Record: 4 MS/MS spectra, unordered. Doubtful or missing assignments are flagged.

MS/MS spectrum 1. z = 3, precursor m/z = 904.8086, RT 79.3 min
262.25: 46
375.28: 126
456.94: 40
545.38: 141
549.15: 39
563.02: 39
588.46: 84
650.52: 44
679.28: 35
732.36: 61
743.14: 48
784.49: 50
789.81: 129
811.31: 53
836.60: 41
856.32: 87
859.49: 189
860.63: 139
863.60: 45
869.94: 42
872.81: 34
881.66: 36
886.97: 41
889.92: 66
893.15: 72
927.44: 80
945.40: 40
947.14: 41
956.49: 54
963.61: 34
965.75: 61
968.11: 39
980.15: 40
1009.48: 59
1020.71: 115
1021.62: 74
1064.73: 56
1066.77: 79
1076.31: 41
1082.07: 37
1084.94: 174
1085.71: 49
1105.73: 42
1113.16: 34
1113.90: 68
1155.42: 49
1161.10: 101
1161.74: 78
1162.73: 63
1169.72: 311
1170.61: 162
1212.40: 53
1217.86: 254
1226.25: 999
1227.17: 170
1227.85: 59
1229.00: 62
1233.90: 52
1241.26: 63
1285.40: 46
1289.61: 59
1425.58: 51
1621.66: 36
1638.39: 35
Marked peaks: 262.25 y2 +SR; 375.28 y3 +I; 545.38 y5 +GL; 859.49 y8 +GEQ; 588.46 b11++; 789.81 b14++ +LC[+71.0371]D; 927.44 b16++ +FE; 1020.71 b18++ +GE; 1084.94 b19++ +Q; 1113.16 b20++ +G; 1169.72 b21++ +L; 1226.25 b22++ +I; 784.49 y7-H2O
Top hit: ETPLKPIPVEALC[+71.0371]DFEGEQGLISR - 0.90
Protein's organism: Homo sapiens

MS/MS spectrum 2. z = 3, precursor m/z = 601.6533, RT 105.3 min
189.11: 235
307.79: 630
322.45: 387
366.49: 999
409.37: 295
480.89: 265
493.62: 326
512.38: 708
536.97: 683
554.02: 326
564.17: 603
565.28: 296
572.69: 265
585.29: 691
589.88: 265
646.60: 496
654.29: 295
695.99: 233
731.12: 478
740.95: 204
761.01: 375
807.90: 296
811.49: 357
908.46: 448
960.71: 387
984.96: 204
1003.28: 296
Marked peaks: 366.49 y6++; 960.71 y9 +SAA; 480.89 y9++; 589.88 y11++ +FA; 646.60 y12++ +L; 695.99 y13++ +V; 512.38 b5; 536.97 b11++; 585.29 b12++ +P
Top hit: [+42.0106]-AGLEVLFASAAPAITC[+71.0371]R - 0.90
Protein's organism: Homo sapiens

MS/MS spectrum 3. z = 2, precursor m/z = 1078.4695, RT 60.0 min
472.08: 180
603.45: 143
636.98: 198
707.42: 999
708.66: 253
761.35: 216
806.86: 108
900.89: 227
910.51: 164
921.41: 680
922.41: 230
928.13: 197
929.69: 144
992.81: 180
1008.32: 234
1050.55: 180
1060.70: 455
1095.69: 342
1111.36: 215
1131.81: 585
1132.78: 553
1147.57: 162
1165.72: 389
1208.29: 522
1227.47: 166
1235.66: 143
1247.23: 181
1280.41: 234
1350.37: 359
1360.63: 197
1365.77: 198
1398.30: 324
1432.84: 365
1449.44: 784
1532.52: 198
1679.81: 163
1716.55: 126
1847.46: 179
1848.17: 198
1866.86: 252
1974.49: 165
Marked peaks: 707.42 y6; 921.41 y8 +DV; 1131.81 y10 +PI; 1360.63 y12 +ND; 1532.52 y14 +GD; 1679.81 y15 +F; 910.51 b8; 1235.66 b11 +DPI; 1350.37 b12 +D; 1449.44 b13 +V; 1008.32 b9-NH3; 922.41 y8 M+1
Top hit: STNC[+71.0371]FGDNDPIDVC[+71.0371]EIGSK - 0.90
Protein's organism: Homo sapiens

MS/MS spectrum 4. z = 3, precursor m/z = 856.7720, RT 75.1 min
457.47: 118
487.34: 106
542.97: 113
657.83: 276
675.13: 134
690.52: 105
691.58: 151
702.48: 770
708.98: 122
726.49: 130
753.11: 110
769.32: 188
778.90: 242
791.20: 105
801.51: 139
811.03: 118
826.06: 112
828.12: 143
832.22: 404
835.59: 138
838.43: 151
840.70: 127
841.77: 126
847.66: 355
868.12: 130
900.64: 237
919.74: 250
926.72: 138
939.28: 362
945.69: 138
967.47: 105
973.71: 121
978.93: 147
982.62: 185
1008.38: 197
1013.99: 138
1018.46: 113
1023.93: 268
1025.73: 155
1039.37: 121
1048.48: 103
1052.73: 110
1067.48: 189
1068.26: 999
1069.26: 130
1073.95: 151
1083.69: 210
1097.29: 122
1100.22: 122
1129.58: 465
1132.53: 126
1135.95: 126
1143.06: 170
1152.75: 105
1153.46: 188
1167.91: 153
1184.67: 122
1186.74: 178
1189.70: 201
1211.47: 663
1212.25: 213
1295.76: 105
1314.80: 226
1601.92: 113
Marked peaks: 691.58 y7; 967.47 y9 +LY; 1152.75 y11 +GQ; 690.52 y13++ +QV; 900.64 y16++ +QEY; 769.32 b7; 1189.70 b10 +QEY; 708.98 b12++ +QV; 1601.92 b14 +GQ; 801.51 b14++; 939.28 b16++ +LY; 1068.26 b19++ +SVA; 1132.53 b20++ +E; 1211.47 b22++ +AS; 487.34 y5-H2O
Top hit: VVLPC[+71.0371]SVQEYQVGQLYSVAEASK - 0.60

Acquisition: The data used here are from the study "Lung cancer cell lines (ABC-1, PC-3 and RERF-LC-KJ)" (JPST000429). Species: Homo sapiens. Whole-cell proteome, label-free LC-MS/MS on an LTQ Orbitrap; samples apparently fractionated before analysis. Cleavage enzyme: trypsin. Measured on LTQ Orbitrap (CID). Fragment m/z values are accurate only to about 0.5.